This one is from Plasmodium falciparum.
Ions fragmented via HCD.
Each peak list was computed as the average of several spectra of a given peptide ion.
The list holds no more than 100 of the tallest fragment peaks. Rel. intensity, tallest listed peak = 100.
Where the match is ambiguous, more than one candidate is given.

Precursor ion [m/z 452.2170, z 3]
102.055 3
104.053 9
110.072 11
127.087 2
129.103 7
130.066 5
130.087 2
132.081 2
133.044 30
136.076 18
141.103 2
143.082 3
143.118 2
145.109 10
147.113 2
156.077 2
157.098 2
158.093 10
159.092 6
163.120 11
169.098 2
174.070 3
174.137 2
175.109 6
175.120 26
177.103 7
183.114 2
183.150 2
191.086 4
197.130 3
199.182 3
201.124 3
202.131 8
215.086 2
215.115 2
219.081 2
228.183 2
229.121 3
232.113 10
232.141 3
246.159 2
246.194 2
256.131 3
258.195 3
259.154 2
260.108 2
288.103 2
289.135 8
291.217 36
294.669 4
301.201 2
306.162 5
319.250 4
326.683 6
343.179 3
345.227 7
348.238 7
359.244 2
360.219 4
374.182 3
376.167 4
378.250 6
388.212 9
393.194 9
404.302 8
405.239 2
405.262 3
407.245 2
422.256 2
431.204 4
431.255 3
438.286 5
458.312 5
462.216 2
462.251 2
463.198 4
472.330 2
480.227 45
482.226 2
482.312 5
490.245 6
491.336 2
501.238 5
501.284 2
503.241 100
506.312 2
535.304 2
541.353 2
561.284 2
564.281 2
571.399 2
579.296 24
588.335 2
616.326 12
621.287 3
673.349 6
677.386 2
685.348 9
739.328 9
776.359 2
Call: (itraq4)-GWDIC(cam)VSSMR
How sure: confident, 99%
Alternatives: none
Modifications: an iTRAQ 4-plex tag on the N-terminus and carbamidomethylation on C5
Share of listed intensity explained: 55%
Protein match: Peptidyl-prolyl cis-trans isomerase FKBP35 (FKBP35, Q8I4V8)
Position in protein: 77-86
Order not shown by the fragments: none
Labelled peaks: 104.053 imm(M); 133.044 imm(C(cam)); 145.109 tag ion; 158.093 y1-NH3; 159.092 imm(W); 174.137 a1; 175.120 y1; 191.086 internal SM-CO; 201.124 internal DI-CO; 202.131 b1; 219.081 internal SM; 229.121 internal DI; 232.113 internal C(cam)V-CO; 260.108 internal C(cam)V; 289.135 y2-NH3; 306.162 y2; 360.219 a2; 376.167 y3-NH3; 388.212 b2; 393.194 y3; 462.216 y4-H2O; 463.198 y4-NH3; 480.227 y4; 503.241 b3; 561.284 y5-H2O; 579.296 y5; 588.335 a4; 616.326 b4; 739.328 y6; 776.359 b5